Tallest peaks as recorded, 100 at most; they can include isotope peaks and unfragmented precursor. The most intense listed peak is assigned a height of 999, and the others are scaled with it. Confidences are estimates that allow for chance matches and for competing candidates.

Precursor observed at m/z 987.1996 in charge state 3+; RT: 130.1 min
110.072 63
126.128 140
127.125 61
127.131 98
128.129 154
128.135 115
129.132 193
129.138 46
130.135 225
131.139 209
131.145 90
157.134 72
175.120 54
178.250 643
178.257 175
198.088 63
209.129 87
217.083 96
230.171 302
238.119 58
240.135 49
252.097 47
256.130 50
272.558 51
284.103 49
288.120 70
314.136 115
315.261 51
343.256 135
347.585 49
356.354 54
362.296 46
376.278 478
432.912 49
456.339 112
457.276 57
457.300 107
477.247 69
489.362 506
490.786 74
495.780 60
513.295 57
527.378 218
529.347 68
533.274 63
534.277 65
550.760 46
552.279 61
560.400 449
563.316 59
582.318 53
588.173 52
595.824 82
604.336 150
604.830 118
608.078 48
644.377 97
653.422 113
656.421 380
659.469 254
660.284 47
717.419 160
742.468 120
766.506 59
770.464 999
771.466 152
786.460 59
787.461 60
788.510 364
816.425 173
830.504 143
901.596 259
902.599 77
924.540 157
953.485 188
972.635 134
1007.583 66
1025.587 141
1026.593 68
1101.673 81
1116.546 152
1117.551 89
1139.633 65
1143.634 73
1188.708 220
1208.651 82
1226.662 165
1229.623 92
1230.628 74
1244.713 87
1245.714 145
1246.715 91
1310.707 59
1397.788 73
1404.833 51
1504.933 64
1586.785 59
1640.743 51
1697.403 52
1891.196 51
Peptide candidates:
  (tmt)-AGVM(ox)IITETLVEDLLYHGDDVVGVR | probable, 90%
Modified residues: a TMT 6/10/11-plex tag on the N-terminus and oxidation on M4
Chemical formula: C128[13C]4H216N31[15N]O42S
Error: +6.6 ppm
Cleavages seen: 12 of 24
Protein match: Electron-transferring-flavoprotein dehydrogenase (Dhaf_2774, B8FX79)
Position in protein: 119-143
Organism: Desulfitobacterium hafniense
Residues whose order the peaks leave open: A1-V3, T7-V11, E12-L14, G18-D19, V21-V24
Fragment assignments: immonium H (110.07), reporter ion (126.13), reporter ion (127.13), reporter ion (127.13), reporter ion (128.13), reporter ion (128.14), reporter ion (129.13), reporter ion (129.14), reporter ion (130.14), reporter ion (131.14), reporter ion (131.15), y1 (175.12), cleaved tag (230.17), b3 (457.30), y9++ (477.25), y5 (529.35), b4 (604.34), y6 (644.38), b5-CH4SO (653.42), b5 (717.42), b6-CH4SO (766.51), y8 (816.43), b6 (830.50), y9 (953.49), y10 (1116.55), y10 iso1 (1117.55), b9-H2O (1143.63), y11 (1229.62), y11 iso1 (1230.63), y14 (1586.79)

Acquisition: The sample material stems from Desulfitobacterium hafniense DCB-2. Sample conditions: strain: DCB-2; material: cells; extract: OFF-Gel peptide fraction; fraction: 01. Cleaved with trypsin. Acquisition details: instrument Orbitrap Fusion Lumos, fragmentation HCD.